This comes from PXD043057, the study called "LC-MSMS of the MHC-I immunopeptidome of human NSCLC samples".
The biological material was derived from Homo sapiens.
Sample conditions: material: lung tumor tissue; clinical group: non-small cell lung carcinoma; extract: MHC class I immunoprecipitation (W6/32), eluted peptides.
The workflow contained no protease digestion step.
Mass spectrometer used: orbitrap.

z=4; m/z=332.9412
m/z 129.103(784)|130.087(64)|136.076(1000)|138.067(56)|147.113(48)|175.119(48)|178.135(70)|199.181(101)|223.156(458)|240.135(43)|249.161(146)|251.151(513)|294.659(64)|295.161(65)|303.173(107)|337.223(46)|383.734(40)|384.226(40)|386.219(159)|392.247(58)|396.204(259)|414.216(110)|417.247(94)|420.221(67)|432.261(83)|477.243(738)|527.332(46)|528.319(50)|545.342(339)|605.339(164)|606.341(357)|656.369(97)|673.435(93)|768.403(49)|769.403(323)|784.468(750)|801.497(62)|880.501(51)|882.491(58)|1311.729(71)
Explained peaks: 147.113 -> y1 +K, 432.261 -> y3 +RE, 545.342 -> y4 +L, 673.435 -> y5 +K, 337.223 -> y5^2, 801.497 -> y6 +Q, 251.151 -> b2 +HL, 414.216 -> b3 +Y, 129.103 -> y1-H2O, 130.087 -> y1-NH3, 527.332 -> y4-H2O, 528.319 -> y4-NH3, 784.468 -> y6-NH3, 392.247 -> y6-H2O^2, 396.204 -> b3-H2O, 223.156 -> a2, 386.219 -> a3, 136.076 -> immonium Y
Candidate sequences:
1) HLYNQKLREK (confidence 0.99)
Molecular formula: C59H97N19O16
Calculated mass: 1327.7361 Da
Intensity explained: 63%
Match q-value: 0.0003